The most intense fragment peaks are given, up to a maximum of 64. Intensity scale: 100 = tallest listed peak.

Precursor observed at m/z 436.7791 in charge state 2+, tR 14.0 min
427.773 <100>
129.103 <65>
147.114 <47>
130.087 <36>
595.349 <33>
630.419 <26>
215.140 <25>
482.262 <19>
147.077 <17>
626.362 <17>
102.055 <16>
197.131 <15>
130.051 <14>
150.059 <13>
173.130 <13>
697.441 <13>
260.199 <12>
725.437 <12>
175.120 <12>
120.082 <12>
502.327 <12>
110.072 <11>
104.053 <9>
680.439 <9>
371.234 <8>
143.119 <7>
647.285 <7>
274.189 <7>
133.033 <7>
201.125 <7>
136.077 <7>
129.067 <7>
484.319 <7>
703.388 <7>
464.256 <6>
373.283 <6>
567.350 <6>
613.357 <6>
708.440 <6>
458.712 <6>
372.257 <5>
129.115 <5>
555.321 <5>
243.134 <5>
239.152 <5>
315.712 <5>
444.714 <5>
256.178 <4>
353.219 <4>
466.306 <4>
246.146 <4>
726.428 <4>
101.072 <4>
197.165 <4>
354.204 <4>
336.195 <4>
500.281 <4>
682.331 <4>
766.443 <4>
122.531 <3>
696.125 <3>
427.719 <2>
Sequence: EIKELIK
Match confidence: 99%
Mods: none; Chemical formula: C40H73N9O12; Precursor mass error: +6.6 ppm; Bonds covered: 6 of 6; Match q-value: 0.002; Neutral mass: 871.544 Da; Peptide ends: one end was not made by the enzyme; Order not shown by the fragments: none
Explained peaks:
147.114,y1
260.199,y2
373.283,y3
502.327,y4
630.419,y5
315.712,y5++
372.257,y6++
243.134,b2
371.234,b3
500.281,b4
613.357,b5
726.428,b6
129.103,y1-H2O
130.087,y1-NH3
484.319,y4-H2O
353.219,b3-H2O
354.204,b3-NH3
482.262,b4-H2O
595.349,b5-H2O
708.440,b6-H2O
102.055,a1
215.140,a2
427.773,p-H2O++

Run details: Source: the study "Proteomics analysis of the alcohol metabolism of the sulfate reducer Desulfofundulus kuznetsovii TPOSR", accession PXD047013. Species sampled: Desulfofundulus sp. TPOSR. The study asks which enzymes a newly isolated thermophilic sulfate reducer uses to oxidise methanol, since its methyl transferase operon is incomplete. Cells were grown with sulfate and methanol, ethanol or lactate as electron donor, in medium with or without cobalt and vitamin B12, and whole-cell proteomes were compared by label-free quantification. Conditions of this sample: strain: TPOSR (DSM 110707); genome: GCF_011393055.1; material: cells; treatment: methanol (20 mM) as electron donor; time: mid-exponential phase. Digestion of the proteins employed trypsin. The instrument in this experiment was Orbitrap Exploris 480; ions were fragmented by HCD.